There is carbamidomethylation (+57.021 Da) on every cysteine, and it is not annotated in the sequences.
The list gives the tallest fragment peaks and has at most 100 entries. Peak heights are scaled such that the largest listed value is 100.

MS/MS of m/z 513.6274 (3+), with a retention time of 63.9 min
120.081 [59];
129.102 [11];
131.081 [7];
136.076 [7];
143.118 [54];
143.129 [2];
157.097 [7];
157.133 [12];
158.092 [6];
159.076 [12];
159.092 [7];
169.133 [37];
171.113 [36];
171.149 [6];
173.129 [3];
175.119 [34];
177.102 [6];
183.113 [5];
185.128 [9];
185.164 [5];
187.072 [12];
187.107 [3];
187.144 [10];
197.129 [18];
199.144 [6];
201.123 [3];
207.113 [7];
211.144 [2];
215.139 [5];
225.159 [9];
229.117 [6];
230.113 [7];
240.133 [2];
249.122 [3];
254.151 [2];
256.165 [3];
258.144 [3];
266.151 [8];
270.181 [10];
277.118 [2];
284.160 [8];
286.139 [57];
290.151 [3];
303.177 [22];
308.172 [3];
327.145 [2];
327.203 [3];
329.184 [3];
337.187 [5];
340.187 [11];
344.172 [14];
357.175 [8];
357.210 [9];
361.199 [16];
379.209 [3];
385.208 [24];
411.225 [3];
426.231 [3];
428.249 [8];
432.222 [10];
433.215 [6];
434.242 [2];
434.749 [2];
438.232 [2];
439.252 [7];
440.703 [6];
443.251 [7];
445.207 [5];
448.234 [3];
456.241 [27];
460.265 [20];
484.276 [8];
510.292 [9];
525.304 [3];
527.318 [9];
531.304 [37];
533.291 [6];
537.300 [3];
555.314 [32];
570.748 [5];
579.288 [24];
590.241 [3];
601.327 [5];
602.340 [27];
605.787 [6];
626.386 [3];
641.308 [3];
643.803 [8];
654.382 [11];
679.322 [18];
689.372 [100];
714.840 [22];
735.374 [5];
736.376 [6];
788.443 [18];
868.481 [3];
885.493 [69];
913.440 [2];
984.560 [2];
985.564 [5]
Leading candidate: AVVGEVVPVSAAVWR
ID confidence: near certain, 99%
Modifications: none | Molecular formula: C71H115N19O19 | Calculated mass: 1537.8617 Da | Precursor error: -0.8 ppm | Cleavages seen: 13 of 14 | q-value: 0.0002
Identified fragments: 175.119 y1, 361.199 y2, 460.265 y3, 531.304 y4, 602.340 y5, 689.372 y6, 788.443 y7, 885.493 y8, 443.251 y8^2, 984.560 y9, 171.113 b2, 270.181 b3, 327.203 b4, 456.241 b5, 555.314 b6, 654.382 b7, 158.092 y1-NH3, 344.172 y2-NH3, 434.242 y8-H2O^2, 484.276 y9-NH3^2, 438.232 b5-H2O, 537.300 b6-H2O, 143.118 a2, 428.249 a5, 527.318 a6, 626.386 a7, 129.102 internal VG-CO, 131.081 internal SA-CO, 157.097 internal VG, 159.076 internal SA, 169.133 internal VP-CO, 171.149 internal VV-CO, 187.072 internal GE, 187.107 internal VS, 197.129 internal VP, 199.144 internal VV, 201.123 internal EV-CO, 229.117 internal EV, 230.113 internal SAA, 240.133 internal VSA-H2O, 256.165 internal VVG, 258.144 internal VSA, 266.151 internal PVS-H2O, 284.160 internal PVS, 286.139 internal VGE, 329.184 internal VSAA, 385.208 internal VVGE, 426.231 internal PVSAA, 525.304 internal PVSAAV, 159.092 imm(W), 434.749 y8-H2O^2+i
Probable second peptide in the scan: AVHKGDSVTITGFGVFEQR (4+), giving 303.177 y2, 308.172 b3, 432.222 y3, 579.288 y4, 735.374 y6

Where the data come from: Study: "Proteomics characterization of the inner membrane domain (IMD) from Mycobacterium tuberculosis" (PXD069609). Organism: Mycobacterium tuberculosis TBR27. Sample details: material: inner membrane domain fraction; medium: Middlebrook 7H9 with OADC. The digestion used trypsin. The mass spectrometer was Q Exactive.